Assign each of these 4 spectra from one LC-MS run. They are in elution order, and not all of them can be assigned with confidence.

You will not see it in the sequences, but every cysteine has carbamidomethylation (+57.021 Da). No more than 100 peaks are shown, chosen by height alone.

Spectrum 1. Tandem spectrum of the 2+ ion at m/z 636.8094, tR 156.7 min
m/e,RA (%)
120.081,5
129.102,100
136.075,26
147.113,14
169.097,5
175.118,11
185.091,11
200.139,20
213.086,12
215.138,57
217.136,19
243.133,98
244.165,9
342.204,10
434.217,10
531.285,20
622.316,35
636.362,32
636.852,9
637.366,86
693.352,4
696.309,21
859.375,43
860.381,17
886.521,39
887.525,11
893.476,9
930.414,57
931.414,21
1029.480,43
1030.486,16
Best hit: LEVAYFDQMR isolated at M+1
Probability correct: 99%
Mods: none
What each peak is: 120.081 (Imm-F) | 136.075 (Imm-Y) | 175.118 (y1+) | 215.138 (a2+) | 243.133 (b2+) | 342.204 (b3+) | 434.217 (y3+) | 696.309 (y5+) | 859.375 (y6+) | 860.381 (y6+ isotope) | 930.414 (y7+) | 931.414 (y7+ isotope) | 1029.480 (y8+) | 1030.486 (y8+ isotope)

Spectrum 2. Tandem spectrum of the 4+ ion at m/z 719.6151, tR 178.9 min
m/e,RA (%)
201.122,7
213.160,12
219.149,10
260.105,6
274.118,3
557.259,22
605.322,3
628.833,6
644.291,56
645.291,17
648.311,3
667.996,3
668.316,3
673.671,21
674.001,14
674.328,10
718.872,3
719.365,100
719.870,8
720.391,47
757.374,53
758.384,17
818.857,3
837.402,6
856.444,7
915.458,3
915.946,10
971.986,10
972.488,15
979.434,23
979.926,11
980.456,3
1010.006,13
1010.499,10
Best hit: KVAEVFHSVAAKYDLMNDVLSGGMHR isolated at M+1
Probability correct: 60%
Runners-up: none of these (40%)
What each peak is: 201.122 (int LS) | 213.160 (int VL) | 557.259 (y5+) | 644.291 (y6+) | 645.291 (y6+ isotope) | 673.671 (b18+++) | 674.001 (b18+++ isotope) | 719.365 (prec++++) | 757.374 (y7+) | 758.384 (y7+ isotope) | 856.444 (y8+) | 1010.006 (b18++)

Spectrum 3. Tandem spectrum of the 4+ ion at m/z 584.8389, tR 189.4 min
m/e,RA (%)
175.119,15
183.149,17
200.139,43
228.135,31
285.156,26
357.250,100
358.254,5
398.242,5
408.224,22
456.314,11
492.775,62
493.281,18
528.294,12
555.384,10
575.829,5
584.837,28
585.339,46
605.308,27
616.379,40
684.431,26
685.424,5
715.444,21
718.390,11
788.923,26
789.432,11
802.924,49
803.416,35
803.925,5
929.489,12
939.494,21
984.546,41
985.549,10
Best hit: NLGLLSEQPVKTAEGLEVVPLK isolated at M+2
Probability correct: 90%
Mods: none
What each peak is: 200.139 (a2+) | 228.135 (b2+) | 285.156 (b3+) | 357.250 (y3+) | 358.254 (y3+ isotope) | 398.242 (b4+) | 456.314 (y4+) | 555.384 (y5+) | 684.431 (y6+)

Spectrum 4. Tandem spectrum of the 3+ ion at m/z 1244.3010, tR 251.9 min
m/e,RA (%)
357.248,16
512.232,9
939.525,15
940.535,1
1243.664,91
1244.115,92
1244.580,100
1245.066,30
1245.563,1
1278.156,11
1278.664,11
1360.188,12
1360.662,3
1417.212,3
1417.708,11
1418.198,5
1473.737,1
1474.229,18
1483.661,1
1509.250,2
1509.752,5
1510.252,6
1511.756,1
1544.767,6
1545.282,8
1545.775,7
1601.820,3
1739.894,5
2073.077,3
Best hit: QTLDALAALDYPDYEVLVIDNNTKDPAVWEPLK isolated at M+1
Probability correct: 85%
Runners-up: none of these (15%)
Mods: none
What each peak is: 357.248 (y3+) | 512.232 (b5-NH3+) | 939.525 (y8+) | 940.535 (y8+ isotope) | 1278.156 (y22++) | 1278.664 (y22++ isotope) | 1417.212 (y24++) | 1417.708 (y24++ isotope) | 1418.198 (y24++ 2nd isotope) | 1473.737 (y25++) | 1474.229 (y25++ isotope) | 1509.250 (y26++) | 1509.752 (y26++ isotope) | 1510.252 (y26++ 2nd isotope) | 1511.756 (y13+) | 1544.767 (y27++) | 1739.894 (y15+)

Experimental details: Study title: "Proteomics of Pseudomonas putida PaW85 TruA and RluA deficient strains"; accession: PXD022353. Species sampled: Pseudomonas putida KT2440. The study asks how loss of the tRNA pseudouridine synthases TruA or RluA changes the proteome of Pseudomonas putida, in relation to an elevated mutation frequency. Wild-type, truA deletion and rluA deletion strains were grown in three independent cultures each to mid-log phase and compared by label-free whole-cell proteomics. The sample: strain: PaW85 (KT2440 isogenic); material: whole cells; genotype: wild type; medium: M9 glucose + casamino acids; time: mid-log phase. Digest: trypsin. Analysis was carried out on LTQ Orbitrap XL.